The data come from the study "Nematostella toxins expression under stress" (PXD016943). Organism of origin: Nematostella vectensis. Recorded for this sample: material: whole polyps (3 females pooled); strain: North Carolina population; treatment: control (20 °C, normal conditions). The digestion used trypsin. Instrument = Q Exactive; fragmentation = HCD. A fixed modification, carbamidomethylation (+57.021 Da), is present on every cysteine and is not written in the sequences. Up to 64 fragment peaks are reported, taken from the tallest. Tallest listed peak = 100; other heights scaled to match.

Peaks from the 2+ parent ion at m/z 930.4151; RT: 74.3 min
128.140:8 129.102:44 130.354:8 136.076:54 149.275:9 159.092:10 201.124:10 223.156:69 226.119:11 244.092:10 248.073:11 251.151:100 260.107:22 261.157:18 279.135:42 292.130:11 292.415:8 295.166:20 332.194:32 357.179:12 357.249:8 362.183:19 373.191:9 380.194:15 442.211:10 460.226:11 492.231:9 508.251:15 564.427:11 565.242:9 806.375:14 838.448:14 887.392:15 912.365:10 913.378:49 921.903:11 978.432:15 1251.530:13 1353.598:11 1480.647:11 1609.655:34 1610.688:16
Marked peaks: 261.16 y2, 332.19 y3, 806.38 y7, 1251.53 y11, 1480.65 y14, 1609.66 y15, 251.15 b2, 380.19 b3, 508.25 b5, 129.10 y1-H2O, 362.18 b3-H2O, 223.16 a2, 921.90 prec-NH3++, 159.09 Imm-W
Assignment: HLEGATSWGDGCAWANK
Assignment confidence: good
Runners-up: none close
Precursor mass error: +5.4 ppm; Explained intensity: 48%; Backbone bonds with an ion: 7 of 16; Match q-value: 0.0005; Organism: Nematostella vectensis; Neutral mass: 1858.816 Da